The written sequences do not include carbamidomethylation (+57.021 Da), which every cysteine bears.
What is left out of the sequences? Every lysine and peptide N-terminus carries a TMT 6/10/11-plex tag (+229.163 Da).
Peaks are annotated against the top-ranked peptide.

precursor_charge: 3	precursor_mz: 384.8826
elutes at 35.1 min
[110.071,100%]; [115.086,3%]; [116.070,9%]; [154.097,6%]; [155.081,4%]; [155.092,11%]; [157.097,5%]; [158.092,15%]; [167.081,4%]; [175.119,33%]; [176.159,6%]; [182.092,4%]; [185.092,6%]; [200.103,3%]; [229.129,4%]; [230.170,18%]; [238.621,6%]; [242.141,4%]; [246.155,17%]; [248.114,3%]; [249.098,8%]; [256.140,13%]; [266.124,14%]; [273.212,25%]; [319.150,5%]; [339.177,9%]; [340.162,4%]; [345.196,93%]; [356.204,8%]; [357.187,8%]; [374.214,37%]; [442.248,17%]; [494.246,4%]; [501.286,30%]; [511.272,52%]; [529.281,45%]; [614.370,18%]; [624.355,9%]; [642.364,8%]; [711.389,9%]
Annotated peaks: y1 = 175.12; y2 = 246.16; y3 = 374.21; y4 = 511.27; y4^2+ = 256.14; y5 = 624.36; y6 = 711.39; b1 = 345.20; b2 = 442.25; b3 = 529.28; b4 = 642.36; y1-NH3 = 158.09; y2-NH3 = 229.13; y3-H2O = 356.20; y3-NH3 = 357.19; y4-NH3 = 494.25; a3 = 501.29; a4 = 614.37; int PS-CO = 157.10; int PS-H2O = 167.08; int PS = 185.09; int QA = 200.10; int HQ = 266.12; immonium H = 110.07; tag ion = 230.17
Peptide candidates:
* DPSIHQAR [99%]
Mods: only the fixed ones | Monoisotopic mass: 1151.6250 Da | Precursor mass error: +0.8 ppm | Cleavages seen: 7 of 7 | Protein match: Tetratricopeptide repeat protein 1 (TTC1, Q99614) | Position in protein: 219-226 | Species: Homo sapiens | Neutral mass: 1151.626 Da | Order not fixed by the main ion series: none

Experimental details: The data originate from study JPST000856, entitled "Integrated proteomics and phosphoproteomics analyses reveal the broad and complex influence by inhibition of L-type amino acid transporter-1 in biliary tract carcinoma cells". This sample is of Homo sapiens origin. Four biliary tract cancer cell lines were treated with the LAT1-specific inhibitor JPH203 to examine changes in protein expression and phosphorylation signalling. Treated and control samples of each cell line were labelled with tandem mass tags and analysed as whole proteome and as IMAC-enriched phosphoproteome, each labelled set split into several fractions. Sample conditions: strain: KKU-100; material: biliary tract cancer cells; extract: whole proteome. Digested with trypsin. Acquired on Q Exactive.